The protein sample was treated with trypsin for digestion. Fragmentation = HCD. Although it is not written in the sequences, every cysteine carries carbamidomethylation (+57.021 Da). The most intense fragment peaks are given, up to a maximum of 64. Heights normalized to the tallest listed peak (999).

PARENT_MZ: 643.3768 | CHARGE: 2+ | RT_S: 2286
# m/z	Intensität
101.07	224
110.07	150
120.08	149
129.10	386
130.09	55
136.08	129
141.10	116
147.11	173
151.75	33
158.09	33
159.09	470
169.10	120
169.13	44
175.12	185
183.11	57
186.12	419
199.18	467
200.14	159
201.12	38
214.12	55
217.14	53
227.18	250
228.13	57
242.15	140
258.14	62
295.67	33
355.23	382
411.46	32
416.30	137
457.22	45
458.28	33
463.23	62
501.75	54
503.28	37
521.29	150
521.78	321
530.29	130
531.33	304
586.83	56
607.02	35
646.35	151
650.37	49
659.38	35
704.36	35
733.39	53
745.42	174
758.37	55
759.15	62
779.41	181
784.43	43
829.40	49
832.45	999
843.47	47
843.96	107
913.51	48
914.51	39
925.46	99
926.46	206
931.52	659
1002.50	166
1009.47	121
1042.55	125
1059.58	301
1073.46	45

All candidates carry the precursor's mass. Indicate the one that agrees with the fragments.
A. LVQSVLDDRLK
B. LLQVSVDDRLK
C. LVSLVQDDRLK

Candidate B: LLQVSVDDRLK.

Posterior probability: 0.99
Interpreted peaks: 832.45 -> y7, 931.52 -> y8, 199.18 -> a2, 129.10 -> y1-18, 355.23 -> b3, 521.78 -> y9-17^2+, 531.33 -> y4, 1059.58 -> y9, 227.18 -> b2, 101.07 -> imm Q, 745.42 -> y6, 147.11 -> y1, 200.14 -> internal-QV-28, 646.35 -> y5, 521.29 -> y9-18^2+, 242.15 -> internal-LQ, 416.30 -> y3, 530.29 -> y9^2+, 1042.55 -> y9-17, 228.13 -> internal-QV, 586.83 -> y10^2+, 130.09 -> y1-17, 913.51 -> y8-18